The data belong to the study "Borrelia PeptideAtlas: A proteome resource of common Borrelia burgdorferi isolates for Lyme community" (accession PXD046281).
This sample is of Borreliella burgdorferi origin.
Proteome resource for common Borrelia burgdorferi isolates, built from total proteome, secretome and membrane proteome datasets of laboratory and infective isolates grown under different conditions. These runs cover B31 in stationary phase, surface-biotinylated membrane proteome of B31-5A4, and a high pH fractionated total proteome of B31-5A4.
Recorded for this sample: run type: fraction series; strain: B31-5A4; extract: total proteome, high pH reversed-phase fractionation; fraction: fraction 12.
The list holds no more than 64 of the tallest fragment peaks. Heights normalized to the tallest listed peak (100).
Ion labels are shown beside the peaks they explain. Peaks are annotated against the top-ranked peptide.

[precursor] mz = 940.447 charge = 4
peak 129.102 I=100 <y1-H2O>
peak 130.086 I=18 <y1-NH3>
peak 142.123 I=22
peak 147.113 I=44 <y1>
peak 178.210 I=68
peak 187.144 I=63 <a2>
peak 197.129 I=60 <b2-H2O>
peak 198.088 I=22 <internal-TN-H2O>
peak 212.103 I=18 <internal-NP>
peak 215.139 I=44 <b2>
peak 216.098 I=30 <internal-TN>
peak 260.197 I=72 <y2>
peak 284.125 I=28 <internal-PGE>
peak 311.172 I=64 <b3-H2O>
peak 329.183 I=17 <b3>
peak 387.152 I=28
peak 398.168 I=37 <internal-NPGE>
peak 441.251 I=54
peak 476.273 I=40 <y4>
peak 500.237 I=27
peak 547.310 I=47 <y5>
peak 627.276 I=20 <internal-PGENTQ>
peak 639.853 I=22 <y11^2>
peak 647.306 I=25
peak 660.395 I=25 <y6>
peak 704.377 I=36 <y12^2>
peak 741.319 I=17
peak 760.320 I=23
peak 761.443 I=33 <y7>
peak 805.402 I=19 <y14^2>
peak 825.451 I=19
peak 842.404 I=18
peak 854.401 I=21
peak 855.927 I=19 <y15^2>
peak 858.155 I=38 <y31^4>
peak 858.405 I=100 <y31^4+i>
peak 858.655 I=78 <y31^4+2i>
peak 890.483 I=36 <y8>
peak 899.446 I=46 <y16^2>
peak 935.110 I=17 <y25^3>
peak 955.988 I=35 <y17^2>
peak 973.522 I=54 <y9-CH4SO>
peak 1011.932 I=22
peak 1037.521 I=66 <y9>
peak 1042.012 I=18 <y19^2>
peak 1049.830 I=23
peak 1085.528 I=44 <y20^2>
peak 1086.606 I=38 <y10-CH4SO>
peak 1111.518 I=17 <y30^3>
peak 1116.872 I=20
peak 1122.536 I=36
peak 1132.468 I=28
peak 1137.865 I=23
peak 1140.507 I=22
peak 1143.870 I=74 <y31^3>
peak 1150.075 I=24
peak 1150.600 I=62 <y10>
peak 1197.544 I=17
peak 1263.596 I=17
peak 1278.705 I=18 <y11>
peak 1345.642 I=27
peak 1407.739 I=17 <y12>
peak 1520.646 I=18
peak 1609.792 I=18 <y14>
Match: ITNPGENTQNFEDKSGDLSTSDEKIM(ox)ETIASELK selected as M+1 (85%)
Explained intensity: 73%
Neutral mass: 3757.759 Da (M+1 peak)
Residues whose order the peaks leave open: I1-T2, G5-Q9, N10-K14, G16-D17, S21-D22, S31-E32